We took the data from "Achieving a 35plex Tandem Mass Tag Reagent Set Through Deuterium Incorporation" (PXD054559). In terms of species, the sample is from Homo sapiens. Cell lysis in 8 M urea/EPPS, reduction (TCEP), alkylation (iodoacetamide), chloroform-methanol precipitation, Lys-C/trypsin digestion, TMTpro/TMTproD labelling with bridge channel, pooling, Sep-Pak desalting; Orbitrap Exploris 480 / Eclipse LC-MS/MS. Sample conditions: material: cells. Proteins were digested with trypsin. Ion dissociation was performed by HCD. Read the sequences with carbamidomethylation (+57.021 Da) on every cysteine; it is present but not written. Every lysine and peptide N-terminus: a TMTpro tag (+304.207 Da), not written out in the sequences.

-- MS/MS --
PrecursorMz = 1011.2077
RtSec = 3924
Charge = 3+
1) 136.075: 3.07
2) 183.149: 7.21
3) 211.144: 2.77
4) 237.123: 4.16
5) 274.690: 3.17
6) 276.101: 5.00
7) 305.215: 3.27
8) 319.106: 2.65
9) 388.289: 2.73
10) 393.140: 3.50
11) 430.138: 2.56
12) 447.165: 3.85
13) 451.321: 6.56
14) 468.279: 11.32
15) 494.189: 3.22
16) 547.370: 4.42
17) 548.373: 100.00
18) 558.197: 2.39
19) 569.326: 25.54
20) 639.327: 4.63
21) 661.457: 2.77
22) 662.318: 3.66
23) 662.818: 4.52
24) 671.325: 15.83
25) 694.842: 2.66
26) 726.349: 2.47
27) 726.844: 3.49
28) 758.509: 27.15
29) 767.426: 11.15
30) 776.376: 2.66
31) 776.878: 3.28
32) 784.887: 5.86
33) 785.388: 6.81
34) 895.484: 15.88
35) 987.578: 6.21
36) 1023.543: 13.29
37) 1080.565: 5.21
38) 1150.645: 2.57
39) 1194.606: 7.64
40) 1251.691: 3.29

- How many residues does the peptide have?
  22 residues long.

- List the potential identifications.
  YTPTQQGNM[Oxidation]QVLVTYGGDPIPK, probability 99%

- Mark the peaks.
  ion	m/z
imm. Y	136.075
int. PI-CO	183.149
int. PI	211.144
y2 2+	274.690
int. M[Oxidation]Q	276.101
tag ion	305.215
int. GNM[Oxidation]	319.106
int. YGGD	393.140
int. QGNM[Oxidation]	447.165
y1	451.321
b1	468.279
y2	548.373
b2	569.326
y3	661.457
y4	758.509
b4	767.426
b5	895.484
y7	987.578
b6	1023.543
b7	1080.565
y8	1150.645
b8	1194.606
y9	1251.691

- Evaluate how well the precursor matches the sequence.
  Compared with the calculated m/z (1011.2067), the error amounts to +1.0 ppm.

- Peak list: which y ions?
  y1, y2, y3, y4, y7, y8 and y9.